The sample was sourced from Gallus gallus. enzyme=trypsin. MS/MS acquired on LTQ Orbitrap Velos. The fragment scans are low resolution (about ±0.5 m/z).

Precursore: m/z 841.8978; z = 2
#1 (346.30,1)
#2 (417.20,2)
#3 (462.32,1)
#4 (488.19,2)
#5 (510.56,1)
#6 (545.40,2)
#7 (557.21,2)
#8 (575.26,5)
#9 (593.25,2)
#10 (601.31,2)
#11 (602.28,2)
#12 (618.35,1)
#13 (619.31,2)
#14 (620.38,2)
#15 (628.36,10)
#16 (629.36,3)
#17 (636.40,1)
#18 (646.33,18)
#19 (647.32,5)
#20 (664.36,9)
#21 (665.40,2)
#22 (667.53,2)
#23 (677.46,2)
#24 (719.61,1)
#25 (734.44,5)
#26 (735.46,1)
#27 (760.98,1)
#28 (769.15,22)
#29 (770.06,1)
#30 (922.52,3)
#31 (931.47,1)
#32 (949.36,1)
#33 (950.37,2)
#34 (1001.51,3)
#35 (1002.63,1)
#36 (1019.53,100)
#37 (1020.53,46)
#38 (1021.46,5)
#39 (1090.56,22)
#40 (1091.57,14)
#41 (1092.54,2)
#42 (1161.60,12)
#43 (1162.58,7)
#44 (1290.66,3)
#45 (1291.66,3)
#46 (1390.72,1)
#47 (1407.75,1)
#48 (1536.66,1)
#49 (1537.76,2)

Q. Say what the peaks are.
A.
mz,ion
462.32,y4
734.44,y8
922.52,y10
1019.53,y11
1090.56,y12
1161.60,y13
593.25,b6
664.36,b7
1001.51,y11-H2O
575.26,b6-H2O
646.33,b7-H2O
931.47,b10-H2O
665.40,b7 M+1
735.46,y8 M+1
1002.63,y11-H2O M+1
1020.53,y11 M+1
1091.57,y12 M+1
1162.58,y13 M+1

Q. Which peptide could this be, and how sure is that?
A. GTSFEAAPTSGGSASVEK
Certainty: very high, 99%

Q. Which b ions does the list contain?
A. b6 and b7.